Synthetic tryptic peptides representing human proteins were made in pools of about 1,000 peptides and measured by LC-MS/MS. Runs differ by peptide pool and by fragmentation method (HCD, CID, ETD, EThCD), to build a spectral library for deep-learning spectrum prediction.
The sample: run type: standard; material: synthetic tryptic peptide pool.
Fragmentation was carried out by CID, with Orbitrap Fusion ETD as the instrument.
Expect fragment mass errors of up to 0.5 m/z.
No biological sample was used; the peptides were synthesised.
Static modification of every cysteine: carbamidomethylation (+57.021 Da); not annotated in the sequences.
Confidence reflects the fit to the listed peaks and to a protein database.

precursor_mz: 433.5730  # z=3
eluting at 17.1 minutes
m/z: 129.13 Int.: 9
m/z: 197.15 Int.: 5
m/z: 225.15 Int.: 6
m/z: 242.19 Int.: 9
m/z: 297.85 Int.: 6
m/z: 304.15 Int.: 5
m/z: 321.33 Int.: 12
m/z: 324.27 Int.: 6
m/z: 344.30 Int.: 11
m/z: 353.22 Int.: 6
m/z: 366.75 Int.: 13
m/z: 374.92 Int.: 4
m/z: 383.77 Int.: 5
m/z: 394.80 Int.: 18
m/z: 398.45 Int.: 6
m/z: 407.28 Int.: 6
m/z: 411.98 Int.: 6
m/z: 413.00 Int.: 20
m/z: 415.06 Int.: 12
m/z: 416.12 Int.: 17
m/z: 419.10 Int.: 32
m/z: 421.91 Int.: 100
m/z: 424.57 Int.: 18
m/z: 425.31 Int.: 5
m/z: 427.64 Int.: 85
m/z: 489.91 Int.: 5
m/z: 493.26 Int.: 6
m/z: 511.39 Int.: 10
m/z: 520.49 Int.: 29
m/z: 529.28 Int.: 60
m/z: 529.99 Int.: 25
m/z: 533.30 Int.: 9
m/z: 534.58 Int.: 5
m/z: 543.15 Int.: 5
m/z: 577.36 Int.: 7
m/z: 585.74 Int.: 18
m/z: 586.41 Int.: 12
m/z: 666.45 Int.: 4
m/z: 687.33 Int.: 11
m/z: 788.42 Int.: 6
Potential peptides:
#1 KLPATT[Dehydrated]ATPDSSK	toss-up, 45%
#2 KLPATTAT[Dehydrated]PDSSK	long shot, 35%
The peaks do not settle the modification site.
Observed mass: 1297.697 Da
Peak annotations (best match): {"427.64": "parent-H2O^3", "529.28": "y11^2", "520.49": "y11-H2O^2", "585.74": "y12^2", "394.80": "y8^2", "321.33": "y3 or b3-H2O", "344.30": "y7-H2O^2", "687.33": "y7-H2O", "511.39": "b5", "533.30": "y5", "242.19": "b2", "129.13": "y1-H2O", "324.27": "b7-H2O^2", "353.22": "y7^2", "225.15": "b2-NH3", "297.85": "b6^2", "788.42": "y8", "493.26": "b5-H2O", "383.77": "b8^2", "304.15": "y3-NH3", "489.91": "b10^2", "374.92": "b8-H2O^2"}